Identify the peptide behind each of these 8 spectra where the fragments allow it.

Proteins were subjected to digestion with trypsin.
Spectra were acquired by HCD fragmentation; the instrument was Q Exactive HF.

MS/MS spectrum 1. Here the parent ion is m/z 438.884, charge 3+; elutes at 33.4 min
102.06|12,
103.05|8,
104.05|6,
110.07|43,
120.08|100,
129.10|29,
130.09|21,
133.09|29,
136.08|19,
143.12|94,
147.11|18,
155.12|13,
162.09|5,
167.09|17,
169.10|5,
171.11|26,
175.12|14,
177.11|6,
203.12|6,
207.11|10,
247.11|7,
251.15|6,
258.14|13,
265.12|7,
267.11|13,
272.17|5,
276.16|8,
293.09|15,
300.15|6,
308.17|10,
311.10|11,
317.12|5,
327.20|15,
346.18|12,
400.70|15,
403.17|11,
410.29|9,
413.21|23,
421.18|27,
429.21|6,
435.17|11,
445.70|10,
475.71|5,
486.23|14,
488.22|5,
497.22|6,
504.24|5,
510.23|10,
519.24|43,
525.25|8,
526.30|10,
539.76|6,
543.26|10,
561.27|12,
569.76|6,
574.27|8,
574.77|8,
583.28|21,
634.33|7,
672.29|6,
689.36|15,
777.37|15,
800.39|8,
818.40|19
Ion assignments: immonium H = 110.07 | y7 = 777.37 | y1 = 175.12 | y8++ = 486.23 | y3 = 346.18 | immonium M = 104.05 | a2 = 203.12
ID: VMLH[+57.0215]GC[+57.0215]TIGNR - toss-up

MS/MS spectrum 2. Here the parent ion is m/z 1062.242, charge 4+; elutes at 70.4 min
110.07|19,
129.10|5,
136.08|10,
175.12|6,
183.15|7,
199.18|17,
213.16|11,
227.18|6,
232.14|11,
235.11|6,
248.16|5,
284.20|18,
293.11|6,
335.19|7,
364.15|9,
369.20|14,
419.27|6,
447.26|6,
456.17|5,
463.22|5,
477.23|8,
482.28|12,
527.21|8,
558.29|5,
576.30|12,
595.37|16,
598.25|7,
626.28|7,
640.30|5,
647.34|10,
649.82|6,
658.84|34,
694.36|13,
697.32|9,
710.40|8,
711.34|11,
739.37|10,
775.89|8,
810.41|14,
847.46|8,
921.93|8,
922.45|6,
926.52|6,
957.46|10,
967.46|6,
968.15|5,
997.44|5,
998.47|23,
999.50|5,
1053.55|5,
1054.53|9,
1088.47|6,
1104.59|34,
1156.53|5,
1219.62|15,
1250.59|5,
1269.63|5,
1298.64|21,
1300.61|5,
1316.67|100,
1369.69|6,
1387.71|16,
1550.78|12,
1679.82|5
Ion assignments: immonium H = 110.07 | b3 = 284.20 | a2 = 199.18 | immonium Y = 136.08 | b9 = 926.52 | y1 = 175.12 | b2 = 227.18 | b12 = 1269.63
ID: IIGATAHYVNDNLDEGPIIM[+15.9949]QDVIHVDHTYTAEDM[+31.9898]MR - long shot or IIGATAHYVNDNLDEGPIIM[+15.9949]QDVIHVDHTYTAEDMM[+31.9898]R - long shot or IIGATAHYVNDNLDEGPIIMQDVIHVDHTYTAEDM[+31.9898]M[+15.9949]R - long shot

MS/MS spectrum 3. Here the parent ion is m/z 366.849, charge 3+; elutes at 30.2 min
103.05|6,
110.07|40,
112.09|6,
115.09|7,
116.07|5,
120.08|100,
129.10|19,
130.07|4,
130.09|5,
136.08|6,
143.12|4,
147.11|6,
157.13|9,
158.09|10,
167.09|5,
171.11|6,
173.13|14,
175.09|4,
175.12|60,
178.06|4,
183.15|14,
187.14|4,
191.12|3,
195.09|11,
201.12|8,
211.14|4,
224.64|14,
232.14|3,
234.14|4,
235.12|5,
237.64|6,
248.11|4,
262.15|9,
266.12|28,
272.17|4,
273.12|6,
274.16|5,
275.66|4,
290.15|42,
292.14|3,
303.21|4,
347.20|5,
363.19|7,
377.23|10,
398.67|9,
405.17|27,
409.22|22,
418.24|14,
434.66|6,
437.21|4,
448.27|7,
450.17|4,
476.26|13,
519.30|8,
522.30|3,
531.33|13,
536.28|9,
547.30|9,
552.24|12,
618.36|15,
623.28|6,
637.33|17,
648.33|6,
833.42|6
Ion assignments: immonium F = 120.08 | y1 = 175.12 | y2 = 290.15 | immonium H = 110.07 | b3 = 266.12 | y3 = 405.17 | int. PI-CO = 183.15 | b5 = 476.26 | y4 = 552.24 | int. GH = 195.09 | y1-NH3 = 158.09 | b6 = 547.30 | a5 = 448.27 | y7 = 833.42 | y5 = 623.28 | immonium R-NH3 = 112.09 | y2-NH3 = 273.12 | int. GH-CO = 167.09 | b6++ = 274.16 | int. HP = 235.12 | b3-H2O = 248.11 | int. PI = 211.14 | int. GHP = 292.14
ID: AGHPIAFDDR - near certain
PTMs: none; Cleavage: one end was not made by the enzyme

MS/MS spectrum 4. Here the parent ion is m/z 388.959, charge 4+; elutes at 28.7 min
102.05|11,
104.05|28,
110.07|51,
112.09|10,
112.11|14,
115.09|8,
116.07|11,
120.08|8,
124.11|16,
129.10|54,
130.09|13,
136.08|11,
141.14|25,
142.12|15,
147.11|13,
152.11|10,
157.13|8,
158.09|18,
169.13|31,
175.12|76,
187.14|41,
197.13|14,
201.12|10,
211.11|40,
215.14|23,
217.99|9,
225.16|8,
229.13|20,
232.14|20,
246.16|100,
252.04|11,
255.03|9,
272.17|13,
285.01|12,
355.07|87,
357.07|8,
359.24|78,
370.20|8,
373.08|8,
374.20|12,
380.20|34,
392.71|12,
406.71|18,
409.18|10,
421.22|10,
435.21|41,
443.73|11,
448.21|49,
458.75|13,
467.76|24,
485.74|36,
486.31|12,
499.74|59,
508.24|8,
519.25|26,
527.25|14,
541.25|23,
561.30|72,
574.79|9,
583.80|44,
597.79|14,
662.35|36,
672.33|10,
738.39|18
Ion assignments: y2 = 246.16 | y3 = 359.24 | y1 = 175.12 | b9++ = 499.74 | b8++ = 435.21 | b10++ = 541.25 | y2-NH3 = 229.13 | y1-NH3 = 158.09 | b7++ = 406.71 | b11++ = 597.79 | immonium E = 102.05 | immonium R-NH3 = 112.09
ID: REGRPSEGET[-18.0106]LIAR - toss-up

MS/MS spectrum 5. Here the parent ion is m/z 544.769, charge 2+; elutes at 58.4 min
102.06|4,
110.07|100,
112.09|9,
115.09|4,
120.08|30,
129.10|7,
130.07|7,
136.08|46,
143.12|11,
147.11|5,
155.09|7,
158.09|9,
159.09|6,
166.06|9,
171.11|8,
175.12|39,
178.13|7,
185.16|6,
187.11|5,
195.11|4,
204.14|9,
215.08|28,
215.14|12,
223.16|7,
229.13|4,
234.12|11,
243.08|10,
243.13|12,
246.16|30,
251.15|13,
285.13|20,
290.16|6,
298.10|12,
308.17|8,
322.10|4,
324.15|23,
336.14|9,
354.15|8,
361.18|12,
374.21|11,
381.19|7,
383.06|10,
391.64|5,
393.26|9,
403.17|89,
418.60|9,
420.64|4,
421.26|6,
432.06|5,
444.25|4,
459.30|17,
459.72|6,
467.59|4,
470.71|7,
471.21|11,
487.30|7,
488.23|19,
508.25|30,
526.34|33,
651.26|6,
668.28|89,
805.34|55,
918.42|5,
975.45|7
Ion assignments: immonium H = 110.07 | y5 = 668.28 | y6++ = 403.17 | y6 = 805.34 | y1 = 175.12 | y4 = 508.25 | immonium F = 120.08 | y8++ = 488.23 | int. IH = 251.15 | y3 = 361.18 | int. HC[+57.0215] = 298.10 | a2 = 143.12 | a4 = 393.26 | y1-NH3 = 158.09 | immonium R-NH3 = 112.09 | b2 = 171.11 | int. GIH = 308.17 | y8 = 975.45 | int. IH-CO = 223.16 | y5-NH3 = 651.26 | b4 = 421.26 | y7++ = 459.72 | y7 = 918.42 | immonium E = 102.06
ID: LGIHC[+57.0215]FGER - near certain
PTMs: carbamidomethylation on C5; Cleavage: one end was not made by the enzyme

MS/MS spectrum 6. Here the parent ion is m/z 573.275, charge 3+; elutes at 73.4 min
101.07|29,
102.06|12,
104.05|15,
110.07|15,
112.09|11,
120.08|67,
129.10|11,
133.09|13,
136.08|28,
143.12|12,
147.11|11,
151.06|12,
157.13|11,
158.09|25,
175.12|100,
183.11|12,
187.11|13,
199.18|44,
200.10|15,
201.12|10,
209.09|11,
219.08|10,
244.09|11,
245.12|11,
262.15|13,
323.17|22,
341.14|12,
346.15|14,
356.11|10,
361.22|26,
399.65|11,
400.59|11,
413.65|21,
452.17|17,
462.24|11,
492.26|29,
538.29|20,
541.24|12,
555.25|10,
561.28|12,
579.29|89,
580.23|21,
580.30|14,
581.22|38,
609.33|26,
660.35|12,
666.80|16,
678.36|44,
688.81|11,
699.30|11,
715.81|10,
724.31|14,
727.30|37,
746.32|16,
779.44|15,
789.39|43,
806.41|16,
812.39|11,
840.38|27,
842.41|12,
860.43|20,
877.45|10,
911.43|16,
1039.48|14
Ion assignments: y1 = 175.12 | a2 = 199.18 | immonium Y = 136.08 | y5 = 609.33 | y1-NH3 = 158.09 | y4 = 538.29 | y13++ = 746.32 | y7 = 779.44 | immonium M = 104.05 | immonium E = 102.06 | y12++ = 688.81 | immonium R-NH3 = 112.09
ID: LIDMGEEIGLATVYR, carrying a calcium ion in place of two protons (+37.947 Da) at an undetermined site - toss-up

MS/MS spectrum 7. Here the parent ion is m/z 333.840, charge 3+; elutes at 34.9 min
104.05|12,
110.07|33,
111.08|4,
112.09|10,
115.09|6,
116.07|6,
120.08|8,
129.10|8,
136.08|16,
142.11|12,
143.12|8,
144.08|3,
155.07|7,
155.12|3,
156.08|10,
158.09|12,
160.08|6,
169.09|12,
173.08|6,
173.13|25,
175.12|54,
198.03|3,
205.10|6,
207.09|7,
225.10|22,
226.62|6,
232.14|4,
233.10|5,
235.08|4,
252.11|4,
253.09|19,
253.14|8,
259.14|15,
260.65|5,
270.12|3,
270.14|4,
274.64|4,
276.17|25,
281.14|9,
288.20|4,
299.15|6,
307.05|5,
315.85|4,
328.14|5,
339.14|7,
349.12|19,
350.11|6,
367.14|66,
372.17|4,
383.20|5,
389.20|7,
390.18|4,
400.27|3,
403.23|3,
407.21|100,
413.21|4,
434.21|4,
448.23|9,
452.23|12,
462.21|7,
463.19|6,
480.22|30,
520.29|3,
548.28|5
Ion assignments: y3 = 407.21 | b3 = 367.14 | y1 = 175.12 | immonium H = 110.07 | b4 = 480.22 | y2 = 276.17 | a2 = 225.10 | b3-H2O = 349.12 | b2 = 253.09 | y2-NH3 = 259.14 | y1-NH3 = 158.09 | immonium M = 104.05 | a4 = 452.23 | immonium R-NH3 = 112.09 | b4-H2O = 462.21 | a3 = 339.14 | b3-NH3 = 350.11 | b4-NH3 = 463.19 | int. MT-CO = 205.10 | int. MT = 233.10 | y4++ = 260.65 | y3-NH3 = 390.18 | int. HN = 252.11 | b2-H2O = 235.08 | y4 = 520.29
ID: N[+0.9840]HNLIMTR - likely or NHN[+0.9840]LIMTR - long shot

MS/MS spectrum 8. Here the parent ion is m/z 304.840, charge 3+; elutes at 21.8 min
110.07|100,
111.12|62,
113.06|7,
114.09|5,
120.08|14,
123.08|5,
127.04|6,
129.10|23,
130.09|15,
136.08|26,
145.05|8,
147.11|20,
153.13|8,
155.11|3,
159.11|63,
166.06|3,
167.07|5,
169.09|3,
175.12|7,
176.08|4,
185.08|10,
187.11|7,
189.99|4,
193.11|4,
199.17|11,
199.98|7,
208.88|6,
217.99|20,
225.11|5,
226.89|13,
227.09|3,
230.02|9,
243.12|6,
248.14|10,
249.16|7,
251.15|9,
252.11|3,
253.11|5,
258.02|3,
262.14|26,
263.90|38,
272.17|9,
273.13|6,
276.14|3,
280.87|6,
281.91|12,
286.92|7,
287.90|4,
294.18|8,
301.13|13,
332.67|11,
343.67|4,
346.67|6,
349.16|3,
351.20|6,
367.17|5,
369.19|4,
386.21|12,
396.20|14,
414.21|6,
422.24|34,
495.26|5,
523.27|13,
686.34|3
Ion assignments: immonium H = 110.07 | y4++ = 262.14 | immonium Y = 136.08 | y4 = 523.27 | y3 = 386.21 | y2 = 272.17 | y1 = 175.12 | int. LYH = 414.21 | y5++ = 343.67 | y3-NH3 = 369.19 | int. HNP = 349.16 | y5 = 686.34
ID: ILYHNPR - very likely
PTMs: none; Cleavage: one end was not made by the enzyme